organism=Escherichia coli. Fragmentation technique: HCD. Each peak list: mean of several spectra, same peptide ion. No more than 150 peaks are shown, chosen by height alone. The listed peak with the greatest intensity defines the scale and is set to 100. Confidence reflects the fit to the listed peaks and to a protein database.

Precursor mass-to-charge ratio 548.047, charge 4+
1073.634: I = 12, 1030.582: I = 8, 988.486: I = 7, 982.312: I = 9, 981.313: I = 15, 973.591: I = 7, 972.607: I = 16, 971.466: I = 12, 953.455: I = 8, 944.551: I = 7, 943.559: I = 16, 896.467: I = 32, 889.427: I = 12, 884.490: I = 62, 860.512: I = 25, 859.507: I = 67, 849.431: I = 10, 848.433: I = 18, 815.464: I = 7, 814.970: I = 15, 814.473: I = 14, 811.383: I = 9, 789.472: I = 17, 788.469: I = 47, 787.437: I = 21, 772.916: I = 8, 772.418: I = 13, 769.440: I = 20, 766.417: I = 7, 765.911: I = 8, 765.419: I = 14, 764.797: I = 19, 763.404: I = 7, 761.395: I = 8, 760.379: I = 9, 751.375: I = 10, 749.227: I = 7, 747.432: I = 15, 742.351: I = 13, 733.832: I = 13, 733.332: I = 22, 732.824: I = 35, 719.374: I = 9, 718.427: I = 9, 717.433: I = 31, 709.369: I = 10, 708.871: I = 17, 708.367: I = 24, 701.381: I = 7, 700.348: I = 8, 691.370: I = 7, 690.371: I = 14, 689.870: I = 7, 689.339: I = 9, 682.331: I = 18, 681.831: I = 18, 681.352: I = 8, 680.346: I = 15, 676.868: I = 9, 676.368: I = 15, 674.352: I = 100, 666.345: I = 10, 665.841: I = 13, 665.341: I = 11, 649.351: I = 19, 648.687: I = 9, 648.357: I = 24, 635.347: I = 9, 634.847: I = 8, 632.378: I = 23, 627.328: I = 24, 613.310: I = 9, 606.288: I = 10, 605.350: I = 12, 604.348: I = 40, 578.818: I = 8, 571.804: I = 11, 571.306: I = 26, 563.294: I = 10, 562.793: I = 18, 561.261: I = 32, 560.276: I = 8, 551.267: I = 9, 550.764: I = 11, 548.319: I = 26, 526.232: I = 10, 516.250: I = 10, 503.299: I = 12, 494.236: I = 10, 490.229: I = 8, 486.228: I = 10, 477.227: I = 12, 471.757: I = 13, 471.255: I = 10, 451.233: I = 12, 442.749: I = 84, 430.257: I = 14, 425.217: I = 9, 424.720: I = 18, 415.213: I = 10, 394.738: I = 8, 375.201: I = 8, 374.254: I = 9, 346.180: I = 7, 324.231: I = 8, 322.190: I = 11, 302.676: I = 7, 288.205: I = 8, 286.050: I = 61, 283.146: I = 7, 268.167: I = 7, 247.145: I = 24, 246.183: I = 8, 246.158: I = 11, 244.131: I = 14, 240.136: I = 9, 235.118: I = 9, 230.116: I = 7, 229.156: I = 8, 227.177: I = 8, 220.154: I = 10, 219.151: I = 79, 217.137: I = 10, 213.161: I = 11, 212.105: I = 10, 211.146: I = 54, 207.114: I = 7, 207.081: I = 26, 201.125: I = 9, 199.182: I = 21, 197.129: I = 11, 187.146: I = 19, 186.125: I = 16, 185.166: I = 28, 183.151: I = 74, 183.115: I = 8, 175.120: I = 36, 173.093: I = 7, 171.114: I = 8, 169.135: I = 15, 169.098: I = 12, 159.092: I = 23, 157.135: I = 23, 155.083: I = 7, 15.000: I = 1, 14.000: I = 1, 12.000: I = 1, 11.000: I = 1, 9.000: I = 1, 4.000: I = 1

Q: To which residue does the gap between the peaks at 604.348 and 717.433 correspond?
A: They sit 113.085 apart, and that matches leucine or isoleucine (L/I) (residue mass 113.084).

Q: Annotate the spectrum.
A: 175.120 y_1, 219.151 a_2, 220.154 a_2 iso1, 246.158 y_2, 247.145 b_2, 302.676 y_5^2, 374.254 y_3, 394.738 y_7^2, 430.257 y_8^2, 503.299 y_4, 571.306 b_5-17, 604.348 y_5, 605.350 y_5 iso1, 648.357 y_18^3, 648.687 y_18^3 iso1, 665.841 b_12^2, 666.345 b_12^2 iso1, 717.433 y_6, 718.427 y_6 iso1, 765.911 y_14^2, 766.417 y_14^2 iso1, 788.469 y_7, 789.472 y_7 iso1, 859.507 y_8, 860.512 y_8 iso1, 971.466 b_9-17, 988.486 b_9, 1073.634 y_10

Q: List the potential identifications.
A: {"VFANRAEAEQTLAALTEKAR": "secure"}

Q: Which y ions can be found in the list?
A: y1, y2, y3, y4, y5, y6, y7, y8, y10, y14 and y18.